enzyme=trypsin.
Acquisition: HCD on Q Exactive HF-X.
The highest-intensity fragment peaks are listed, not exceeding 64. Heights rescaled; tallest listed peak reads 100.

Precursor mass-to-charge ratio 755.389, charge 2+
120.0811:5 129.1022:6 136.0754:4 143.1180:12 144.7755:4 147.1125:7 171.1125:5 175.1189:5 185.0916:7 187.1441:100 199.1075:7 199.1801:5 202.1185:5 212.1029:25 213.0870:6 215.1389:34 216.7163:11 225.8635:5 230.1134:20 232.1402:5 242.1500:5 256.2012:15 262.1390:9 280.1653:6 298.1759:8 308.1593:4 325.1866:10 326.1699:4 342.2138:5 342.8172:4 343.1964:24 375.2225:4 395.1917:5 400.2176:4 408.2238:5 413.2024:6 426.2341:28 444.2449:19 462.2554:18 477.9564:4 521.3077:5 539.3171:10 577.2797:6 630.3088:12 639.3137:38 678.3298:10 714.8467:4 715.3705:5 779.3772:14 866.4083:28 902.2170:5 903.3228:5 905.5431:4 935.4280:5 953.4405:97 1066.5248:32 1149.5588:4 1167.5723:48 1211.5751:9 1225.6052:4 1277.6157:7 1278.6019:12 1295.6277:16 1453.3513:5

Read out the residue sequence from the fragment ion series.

The uncharged mass of the precursor at m/z 755.389 (2+) is 1508.763 Da.

y fragments, read from the C-terminus, starting with one water and one proton (19.018):
y1 147.1125: +128.0947 = K
y2 262.1390: +115.0265 = D
y3 375.2225: +113.0835 = L/I
y4 462.2554: +87.0329 = S
y5 577.2797: +115.0243 = D
y6 678.3298: +101.0501 = T
y7 779.3772: +101.0474 = T
y8 866.4083: +87.0311 = S
y9 953.4405: +87.0322 = S
y10 1066.5248: +113.0843 = L/I
y11 1167.5723: +101.0475 = T
y12 1295.6277: +128.0554 = Q
What is left from the last y ion to MH+: 214.14 = perhaps L/I + T (order unknown)

We read the b series from the N-terminus, starting from a proton (1.007):
b2 215.1389: +214.1316 = perhaps L/I + T (order unknown)
b3 343.1964: +128.0575 = Q
b4 444.2449: +101.0485 = T

Partial sequence: [gap 214.1316]QTLSSTTDSLDK. L stands for leucine or isoleucine, which have the same mass.

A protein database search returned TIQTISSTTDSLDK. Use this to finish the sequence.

TI accounts for the 214.1316 gap (calc. 214.132).
The peptide's calculated mass is 1508.757 Da.

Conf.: 99%
Identified fragments: y1-H2O (129.1022); y1 (147.1125); a2 (187.1441); int(QT-CO) (202.1185); int(QT-H2O) (212.1029); b2 (215.1389); int(QT) (230.1134); int(IQ) (242.1500); y2 (262.1390); b3-H2O (325.1866); b3-NH3 (326.1699); b3 (343.1964); y3 (375.2225); b4-H2O (426.2341); b4 (444.2449); y4 (462.2554); b5-H2O (539.3171); y5 (577.2797); y12-H2O^2+ (639.3137); y6 (678.3298); y7 (779.3772); y8 (866.4083); y9-H2O (935.4280); y9 (953.4405); y10 (1066.5248); y11-H2O (1149.5588); y11 (1167.5723); y12-H2O (1277.6157); y12-NH3 (1278.6019); y12 (1295.6277)